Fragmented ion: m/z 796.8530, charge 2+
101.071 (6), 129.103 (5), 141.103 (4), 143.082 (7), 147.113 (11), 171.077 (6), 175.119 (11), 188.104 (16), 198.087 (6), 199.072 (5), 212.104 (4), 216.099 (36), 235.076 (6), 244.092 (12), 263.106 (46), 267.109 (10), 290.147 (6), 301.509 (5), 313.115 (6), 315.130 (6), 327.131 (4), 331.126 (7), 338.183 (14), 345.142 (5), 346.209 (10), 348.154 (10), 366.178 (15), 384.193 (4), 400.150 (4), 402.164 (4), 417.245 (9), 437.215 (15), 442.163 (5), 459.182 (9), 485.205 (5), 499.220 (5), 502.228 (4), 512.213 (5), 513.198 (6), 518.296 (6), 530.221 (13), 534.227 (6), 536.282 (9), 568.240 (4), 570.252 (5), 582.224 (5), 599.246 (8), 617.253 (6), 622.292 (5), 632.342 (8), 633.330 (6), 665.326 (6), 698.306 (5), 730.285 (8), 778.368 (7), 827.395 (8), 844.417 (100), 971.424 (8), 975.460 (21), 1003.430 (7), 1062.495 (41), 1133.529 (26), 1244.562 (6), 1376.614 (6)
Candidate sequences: {"NTDQASMPDNTAAQK at M+1": "90%"}
Formula: C62H102N20O27S; Calculated monoisotopic mass: 1590.6944 Da; Cleavages seen: 11 of 14; Observed mass: 1591.691 Da (M+1 peak); Order not fixed by the main ion series: N1-T2, P8-D9, A13-Q14
Interpreted peaks:
147.113	y1+
346.209	y3+
417.245	y4+
518.296	y5+
632.342	y6+
844.417	y8+
975.460	y9+
1062.495	y10+
1133.529	y11+
1376.614	y13+
216.099	b2+
331.126	b3+
459.182	b4+
530.221	b5+
617.253	b6+
129.103	y1-H2O+
827.395	y8-NH3+
1244.562	y12-NH3+
622.292	y12-H2O++
198.087	b2-H2O+
199.072	b2-NH3+
313.115	b3-H2O+
442.163	b4-NH3+
512.213	b5-H2O+
513.198	b5-NH3+
599.246	b6-H2O+
730.285	b7-H2O+
188.104	a2+
502.228	a5+
143.082	AA internal
244.092	DQ internal
315.130	DQA internal
327.131	PDN internal
345.142	TDQ internal
402.164	DQAS internal
570.252	PDNTAA internal
101.071	imm. Q

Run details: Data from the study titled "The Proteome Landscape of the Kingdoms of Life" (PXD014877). A survey of the proteomes of about 100 taxonomically diverse organisms from all kingdoms of life (bacteria, archaea, protists, fungi, plants, animals), measured with one standardized workflow using a microstructured chromatography column. Eukaryotic digests were split into 8 high-pH reversed-phase fractions, while prokaryotes were measured as single runs. The data are used to compare proteome composition across species and to train peptide property prediction. Sample conditions: organism: Gallus gallus; fraction: high-pH fraction 7. Proteolysis was carried out with trypsin. The fragmentation method was HCD, and the measurements were made on Q Exactive.